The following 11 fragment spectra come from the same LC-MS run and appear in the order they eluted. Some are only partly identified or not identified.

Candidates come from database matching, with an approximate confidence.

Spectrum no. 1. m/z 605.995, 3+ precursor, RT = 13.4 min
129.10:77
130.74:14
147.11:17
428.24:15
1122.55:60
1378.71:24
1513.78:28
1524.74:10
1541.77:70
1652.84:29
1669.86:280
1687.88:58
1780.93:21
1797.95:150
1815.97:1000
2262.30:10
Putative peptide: RRDQKWHDKQYKK
How sure: strong, 90%
Competing matches: -
Measured neutral mass: 1814.963 Da
Interpreted peaks: 1815.97 is precursor+, 1669.86 is b12+, 129.10 is y1-H2O+, 1541.77 is b11+, 1122.55 is b8+, 1652.84 is b12-NH3+, 1513.78 is a11+, 1378.71 is b10+, 147.11 is y1+, 428.24 is b3+, 1524.74 is b11-NH3+

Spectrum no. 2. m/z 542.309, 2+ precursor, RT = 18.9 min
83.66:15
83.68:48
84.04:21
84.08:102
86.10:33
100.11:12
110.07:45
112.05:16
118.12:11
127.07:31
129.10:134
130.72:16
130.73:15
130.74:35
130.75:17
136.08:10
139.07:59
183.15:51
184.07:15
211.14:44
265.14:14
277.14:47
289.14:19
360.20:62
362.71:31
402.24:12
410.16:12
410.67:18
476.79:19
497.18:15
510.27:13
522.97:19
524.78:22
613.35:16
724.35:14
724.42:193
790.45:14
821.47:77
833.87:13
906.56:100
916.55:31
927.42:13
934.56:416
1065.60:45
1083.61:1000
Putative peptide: HRKSSKPIM
How sure: moderate, 70%
Competing matches: none of these, very weak, 30%
Measured neutral mass: 1082.603 Da
Interpreted peaks: 1083.61 is precursor+, 934.56 is b8+, 724.42 is b6+, 84.08 is imm. K-NH3, 906.56 is a8+, 821.47 is b7+, 360.20 is y3+, 277.14 is b2-NH3+, 110.07 is imm. H, 86.10 is imm. L/I, 362.71 is b6++, 916.55 is b8-H2O+, 790.45 is y7+, 402.24 is b7-H2O++

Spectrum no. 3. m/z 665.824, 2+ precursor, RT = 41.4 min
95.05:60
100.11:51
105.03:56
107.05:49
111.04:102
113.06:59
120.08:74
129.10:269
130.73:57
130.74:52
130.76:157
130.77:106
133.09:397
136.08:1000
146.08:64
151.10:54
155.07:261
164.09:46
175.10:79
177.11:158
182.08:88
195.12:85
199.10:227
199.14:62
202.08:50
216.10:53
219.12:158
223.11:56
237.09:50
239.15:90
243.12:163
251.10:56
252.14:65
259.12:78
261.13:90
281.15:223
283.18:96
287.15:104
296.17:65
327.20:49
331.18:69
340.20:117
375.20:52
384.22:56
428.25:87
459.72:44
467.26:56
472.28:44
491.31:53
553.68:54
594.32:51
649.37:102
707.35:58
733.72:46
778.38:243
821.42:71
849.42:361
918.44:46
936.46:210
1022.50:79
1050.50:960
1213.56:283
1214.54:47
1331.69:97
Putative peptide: YSAARSAAASNYV
How sure: strong, 95%
Competing matches: -
Measured neutral mass: 1329.633 Da
Interpreted peaks: 136.08 is imm. Y, 1050.50 is b11+, 849.42 is b9+, 1213.56 is b12+, 778.38 is b8+, 281.15 is y2+, 936.46 is b10+, 1022.50 is a11+, 821.42 is a9+, 707.35 is b7+, 223.11 is a2+, 251.10 is b2+, 202.08 is internal SN, 918.44 is b10-H2O+, 459.72 is b10-H2O++

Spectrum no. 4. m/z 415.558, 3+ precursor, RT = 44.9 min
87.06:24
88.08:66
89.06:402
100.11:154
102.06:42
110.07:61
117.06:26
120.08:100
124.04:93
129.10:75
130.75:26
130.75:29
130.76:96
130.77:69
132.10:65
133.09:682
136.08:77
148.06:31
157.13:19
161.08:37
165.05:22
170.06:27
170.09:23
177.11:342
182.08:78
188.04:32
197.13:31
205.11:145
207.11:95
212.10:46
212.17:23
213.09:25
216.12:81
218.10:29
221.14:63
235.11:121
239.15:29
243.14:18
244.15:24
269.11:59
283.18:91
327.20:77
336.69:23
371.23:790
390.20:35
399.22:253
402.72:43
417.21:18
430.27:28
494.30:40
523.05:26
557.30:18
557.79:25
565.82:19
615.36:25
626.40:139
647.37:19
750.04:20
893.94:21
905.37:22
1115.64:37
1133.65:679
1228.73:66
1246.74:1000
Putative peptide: unknown
Measured neutral mass: 1243.652 Da

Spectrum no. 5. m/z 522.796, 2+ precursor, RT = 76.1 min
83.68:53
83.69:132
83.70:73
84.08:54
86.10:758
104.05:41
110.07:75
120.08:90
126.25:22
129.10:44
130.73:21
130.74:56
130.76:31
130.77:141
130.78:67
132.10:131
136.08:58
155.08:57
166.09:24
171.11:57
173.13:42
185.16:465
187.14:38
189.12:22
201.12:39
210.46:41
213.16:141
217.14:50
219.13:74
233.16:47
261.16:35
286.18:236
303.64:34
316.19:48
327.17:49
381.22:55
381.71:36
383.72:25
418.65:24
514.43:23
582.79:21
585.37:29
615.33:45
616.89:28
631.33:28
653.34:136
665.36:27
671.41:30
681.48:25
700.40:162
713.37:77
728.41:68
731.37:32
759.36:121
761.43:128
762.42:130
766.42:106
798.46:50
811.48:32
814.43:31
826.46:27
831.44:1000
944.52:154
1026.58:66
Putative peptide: not identified
Measured neutral mass: 1043.577 Da
Some peaks fit a peptide that may have been co-isolated: VLMDRLPSL/2 at m/z 522.30, with 132.10 is y1+, 213.16 is b2+, 219.13 is y2+, 316.19 is y3+, 585.37 is y5+, 615.33 is b5+, 700.40 is y6+, 728.41 is b6+, 831.44 is y7+, 944.52 is y8+

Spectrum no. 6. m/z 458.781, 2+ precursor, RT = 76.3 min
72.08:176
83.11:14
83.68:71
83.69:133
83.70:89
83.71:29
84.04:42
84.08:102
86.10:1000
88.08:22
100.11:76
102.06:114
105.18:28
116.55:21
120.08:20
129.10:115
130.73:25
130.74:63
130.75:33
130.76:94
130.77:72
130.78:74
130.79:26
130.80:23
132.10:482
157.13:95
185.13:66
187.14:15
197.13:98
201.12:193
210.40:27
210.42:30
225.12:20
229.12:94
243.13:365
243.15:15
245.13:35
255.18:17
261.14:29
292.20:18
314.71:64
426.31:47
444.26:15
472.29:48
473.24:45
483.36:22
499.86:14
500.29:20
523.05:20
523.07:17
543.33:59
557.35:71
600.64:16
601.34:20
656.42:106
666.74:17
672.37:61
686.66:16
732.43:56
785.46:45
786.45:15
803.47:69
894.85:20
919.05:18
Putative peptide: IAKLMVEL
How sure: strong, 90%
Competing matches: -
Measured neutral mass: 915.547 Da
Interpreted peaks: 86.10 is imm. L/I, 132.10 is y1+, 243.13 is y2-H2O+, 201.12 is internal VE-CO, 72.08 is imm. V, 102.06 is imm. E, 656.42 is b6+, 84.08 is imm. K-NH3, 157.13 is a2+, 229.12 is internal VE, 557.35 is b5+, 803.47 is y7+, 185.13 is b2+, 732.43 is y6+, 472.29 is internal KLMV, 426.31 is b4+, 785.46 is b7+, 473.24 is y4-H2O+, 84.04 is imm. E-H2O, 245.13 is internal LM, 261.14 is y2+, 444.26 is internal AKLM

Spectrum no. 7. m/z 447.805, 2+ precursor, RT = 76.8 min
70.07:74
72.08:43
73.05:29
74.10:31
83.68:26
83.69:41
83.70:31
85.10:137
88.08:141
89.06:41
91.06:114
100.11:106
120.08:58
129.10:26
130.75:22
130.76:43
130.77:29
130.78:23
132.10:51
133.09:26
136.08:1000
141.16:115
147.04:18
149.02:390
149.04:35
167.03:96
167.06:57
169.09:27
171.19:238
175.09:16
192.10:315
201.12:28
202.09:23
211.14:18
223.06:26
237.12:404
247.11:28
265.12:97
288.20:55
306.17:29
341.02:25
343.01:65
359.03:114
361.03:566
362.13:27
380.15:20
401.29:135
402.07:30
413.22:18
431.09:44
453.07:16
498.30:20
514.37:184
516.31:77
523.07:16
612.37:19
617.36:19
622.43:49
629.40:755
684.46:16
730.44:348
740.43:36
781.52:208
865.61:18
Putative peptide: no peptide assigned
Measured neutral mass: 893.595 Da

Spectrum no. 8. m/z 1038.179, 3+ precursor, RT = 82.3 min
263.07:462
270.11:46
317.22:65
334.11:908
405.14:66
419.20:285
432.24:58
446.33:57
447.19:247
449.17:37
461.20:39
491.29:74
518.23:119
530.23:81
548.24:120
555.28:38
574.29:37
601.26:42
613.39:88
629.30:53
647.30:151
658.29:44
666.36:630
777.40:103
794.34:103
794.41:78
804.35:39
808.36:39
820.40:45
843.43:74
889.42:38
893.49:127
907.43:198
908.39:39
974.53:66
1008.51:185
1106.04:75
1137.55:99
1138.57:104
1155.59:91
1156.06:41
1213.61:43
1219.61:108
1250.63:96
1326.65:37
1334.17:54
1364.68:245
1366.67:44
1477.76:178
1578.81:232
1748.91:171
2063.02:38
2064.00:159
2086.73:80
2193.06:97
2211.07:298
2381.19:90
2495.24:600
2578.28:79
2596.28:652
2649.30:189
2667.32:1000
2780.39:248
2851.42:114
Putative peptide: no reliable match
Measured neutral mass: 3111.515 Da

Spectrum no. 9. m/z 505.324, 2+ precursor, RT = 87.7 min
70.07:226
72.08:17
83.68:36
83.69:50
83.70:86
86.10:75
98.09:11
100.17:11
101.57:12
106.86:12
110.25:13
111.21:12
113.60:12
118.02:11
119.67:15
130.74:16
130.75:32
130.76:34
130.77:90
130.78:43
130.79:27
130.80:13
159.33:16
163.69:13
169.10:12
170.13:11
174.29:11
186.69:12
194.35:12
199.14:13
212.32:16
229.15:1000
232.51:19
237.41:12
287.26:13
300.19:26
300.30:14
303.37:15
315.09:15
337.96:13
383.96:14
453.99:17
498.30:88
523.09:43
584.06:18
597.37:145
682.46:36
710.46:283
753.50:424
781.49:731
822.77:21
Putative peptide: VELRVLALP
How sure: moderate, 70%
Competing matches: none of these, very weak, 30%
Measured neutral mass: 1008.633 Da
Interpreted peaks: 229.15 is y2+, 781.49 is b7+, 753.50 is a7+, 710.46 is b6+, 70.07 is imm. P, 597.37 is b5+, 498.30 is b4+, 86.10 is imm. L/I, 682.46 is a6+, 300.19 is y3+, 72.08 is imm. V

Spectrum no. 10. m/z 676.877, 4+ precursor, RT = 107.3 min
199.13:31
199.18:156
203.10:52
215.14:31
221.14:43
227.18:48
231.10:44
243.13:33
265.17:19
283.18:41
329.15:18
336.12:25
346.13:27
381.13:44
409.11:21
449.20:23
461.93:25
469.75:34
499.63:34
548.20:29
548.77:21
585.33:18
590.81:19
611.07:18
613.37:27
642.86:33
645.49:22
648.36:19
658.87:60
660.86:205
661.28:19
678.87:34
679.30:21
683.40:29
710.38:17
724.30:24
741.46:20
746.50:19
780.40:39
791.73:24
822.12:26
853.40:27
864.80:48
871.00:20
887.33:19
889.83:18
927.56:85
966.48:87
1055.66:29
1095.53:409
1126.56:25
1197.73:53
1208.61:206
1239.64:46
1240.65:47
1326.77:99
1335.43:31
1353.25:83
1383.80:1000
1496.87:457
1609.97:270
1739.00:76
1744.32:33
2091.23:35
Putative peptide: LEFRSFWELIGEAAKSVKLERPV
How sure: very strong, 99%
Competing matches: -
Measured neutral mass: 2703.479 Da
Interpreted peaks: 1383.80 is y13+, 1496.87 is y14+, 1095.53 is b8+, 1609.97 is y15+, 1208.61 is b9+, 199.18 is internal LI-CO, 1326.77 is y12+, 966.48 is b7+, 927.56 is y8+, 1739.00 is y16+, 1197.73 is y11+, 227.18 is internal LI, 780.40 is b6+, 499.63 is y14+++, 243.13 is b2+, 215.14 is y2+, 683.40 is y13-H2O++, 1055.66 is y9+, 613.37 is y5+, 461.93 is y13+++, 741.46 is y6+, 329.15 is internal GEAA

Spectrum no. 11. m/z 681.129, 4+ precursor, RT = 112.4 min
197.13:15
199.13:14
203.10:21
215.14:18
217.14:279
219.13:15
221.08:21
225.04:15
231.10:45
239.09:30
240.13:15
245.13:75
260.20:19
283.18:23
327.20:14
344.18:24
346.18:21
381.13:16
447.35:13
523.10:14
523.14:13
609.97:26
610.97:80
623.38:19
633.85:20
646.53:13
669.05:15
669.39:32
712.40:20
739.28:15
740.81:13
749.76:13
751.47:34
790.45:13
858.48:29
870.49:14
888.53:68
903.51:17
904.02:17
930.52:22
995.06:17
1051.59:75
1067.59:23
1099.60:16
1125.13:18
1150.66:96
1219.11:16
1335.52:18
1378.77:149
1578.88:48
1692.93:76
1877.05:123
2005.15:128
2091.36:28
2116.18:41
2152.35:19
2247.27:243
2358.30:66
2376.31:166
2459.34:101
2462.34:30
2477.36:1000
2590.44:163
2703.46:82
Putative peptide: MLTELEKALNSIIDVYHKYSLIK
How sure: very strong, 99%
Competing matches: -
Measured neutral mass: 2720.487 Da
Interpreted peaks: 2477.36 is y21+, 217.14 is a2+, 2247.27 is y19+, 2376.31 is y20+, 2590.44 is y22+, 1378.77 is y11+, 2005.15 is y17+, 1877.05 is y16+, 2459.34 is y21-H2O+, 1150.66 is y9+, 1692.93 is y14+, 245.13 is b2+, 1051.59 is y8+, 888.53 is y7+, 2358.30 is y20-H2O+, 1578.88 is y13+, 231.10 is internal TE, 2116.18 is y18-H2O+, 751.47 is y6+, 669.39 is y17+++ 13C, 344.18 is internal LTE, 1067.59 is y18++, 930.52 is y16-NH3++, 346.18 is b3+, 203.10 is internal TE-CO, 623.38 is y5+, 260.20 is y2+, 215.14 is internal LT, 903.51 is y15++, 197.13 is internal LT-H2O, 669.05 is y17+++, 749.76 is y19+++

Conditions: The sample material stems from Homo sapiens. Conditions of this sample: material: lung tumor tissue; clinical group: non-small cell lung carcinoma; extract: MHC class I immunoprecipitation (W6/32), eluted peptides. Protease digestion: not performed. Acquisition was done on orbitrap.